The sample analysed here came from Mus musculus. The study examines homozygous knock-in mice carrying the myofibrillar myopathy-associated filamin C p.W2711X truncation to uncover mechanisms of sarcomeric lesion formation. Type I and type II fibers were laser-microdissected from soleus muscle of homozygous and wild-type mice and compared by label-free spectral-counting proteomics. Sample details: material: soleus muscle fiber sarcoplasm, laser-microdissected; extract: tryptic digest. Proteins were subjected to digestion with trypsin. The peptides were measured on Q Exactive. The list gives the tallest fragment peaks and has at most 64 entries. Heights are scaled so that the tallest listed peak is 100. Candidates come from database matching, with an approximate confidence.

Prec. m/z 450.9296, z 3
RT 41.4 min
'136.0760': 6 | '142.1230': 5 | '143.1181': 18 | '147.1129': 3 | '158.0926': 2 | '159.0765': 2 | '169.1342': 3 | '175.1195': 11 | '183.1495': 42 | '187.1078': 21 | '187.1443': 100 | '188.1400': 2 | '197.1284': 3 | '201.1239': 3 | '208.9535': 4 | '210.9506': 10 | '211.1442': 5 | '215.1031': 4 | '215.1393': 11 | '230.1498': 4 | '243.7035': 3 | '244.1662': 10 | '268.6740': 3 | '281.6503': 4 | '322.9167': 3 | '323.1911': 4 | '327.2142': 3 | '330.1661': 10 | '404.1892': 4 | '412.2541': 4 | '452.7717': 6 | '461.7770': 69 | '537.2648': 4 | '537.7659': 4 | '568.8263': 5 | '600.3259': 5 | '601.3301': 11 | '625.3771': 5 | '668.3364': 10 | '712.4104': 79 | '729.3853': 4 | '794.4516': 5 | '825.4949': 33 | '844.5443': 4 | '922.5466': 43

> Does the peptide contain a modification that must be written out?
No, none to report.

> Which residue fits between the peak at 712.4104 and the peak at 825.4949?
The observed gap, 113.0845, agrees with the residue mass of leucine or isoleucine (L/I), 113.0841.

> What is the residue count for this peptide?
13 residues long.

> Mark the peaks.
187.14 is a2, 712.41 is y7, 461.78 is y9 2+, 922.55 is y9, 183.15 is int PI-CO, 825.49 is y8, 187.11 is int DV-CO, 215.14 is b2, 244.17 is y2, 330.17 is b3, 452.77 is y9-H2O 2+, 211.14 is int PI, 568.83 is y11 2+, 625.38 is y6, 412.25 is y4, 215.10 is int DV, 147.11 is y1, 197.13 is b2-H2O, 201.12 is int IS

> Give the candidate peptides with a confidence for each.
TIDVPISGRPAPK
Chance of being right: 99%
Also possible: none